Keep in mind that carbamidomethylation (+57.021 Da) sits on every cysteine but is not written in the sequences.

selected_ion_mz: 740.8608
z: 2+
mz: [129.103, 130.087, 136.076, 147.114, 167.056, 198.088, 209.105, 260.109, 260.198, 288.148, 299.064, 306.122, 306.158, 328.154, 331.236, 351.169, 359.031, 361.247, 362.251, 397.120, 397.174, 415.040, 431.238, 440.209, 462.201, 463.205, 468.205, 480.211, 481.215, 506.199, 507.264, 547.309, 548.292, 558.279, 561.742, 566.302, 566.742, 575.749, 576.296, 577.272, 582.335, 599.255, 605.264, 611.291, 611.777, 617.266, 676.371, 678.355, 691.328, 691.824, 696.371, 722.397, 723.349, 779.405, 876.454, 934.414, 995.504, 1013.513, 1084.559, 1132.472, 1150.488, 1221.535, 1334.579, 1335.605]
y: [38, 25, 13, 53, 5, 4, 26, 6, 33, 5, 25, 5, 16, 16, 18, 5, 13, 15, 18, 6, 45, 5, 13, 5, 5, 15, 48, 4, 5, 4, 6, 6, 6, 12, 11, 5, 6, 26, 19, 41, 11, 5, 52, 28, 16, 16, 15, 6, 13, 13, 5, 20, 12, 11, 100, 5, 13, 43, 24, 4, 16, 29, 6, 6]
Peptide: VCHAHPTMSEALK
Reliability: low
Other contenders: VCHAHPTMSEAIK (low)
These differ only by I and L, which have the same mass.
Peaks accounted for, taking the likeliest candidate: 129.103 y1-H2O | 130.087 y1-NH3 | 147.114 y1 | 209.105 int HA | 260.109 b2 | 260.198 y2 | 306.158 int AHP | 331.236 y3 | 397.174 b3 | 440.209 a4 | 468.205 b4 | 506.199 int CHAH | 507.264 y9^2 | 547.309 y5 | 566.742 b10-H2O^2 | 575.749 b10^2 | 577.272 a5 | 605.264 b5 | 617.266 int PTMSEA | 678.355 y6 | 691.328 y12^2 | 691.824 y12^2 13C | 779.405 y7 | 876.454 y8 | 934.414 b8 | 995.504 y9-H2O | 1013.513 y9 | 1084.559 y10 | 1132.472 b10-H2O | 1150.488 b10 | 1221.535 b11

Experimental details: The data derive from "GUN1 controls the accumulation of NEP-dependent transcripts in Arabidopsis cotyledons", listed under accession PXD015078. Sampled organism(s): Arabidopsis thaliana. Sample conditions: strain: Col-0; genotype: wild type; material: seedlings (cotyledons); treatment: lincomycin; time: 6 days after sowing; extract: soluble protein fraction. The protease here was trypsin. The peptides were measured on Q Exactive.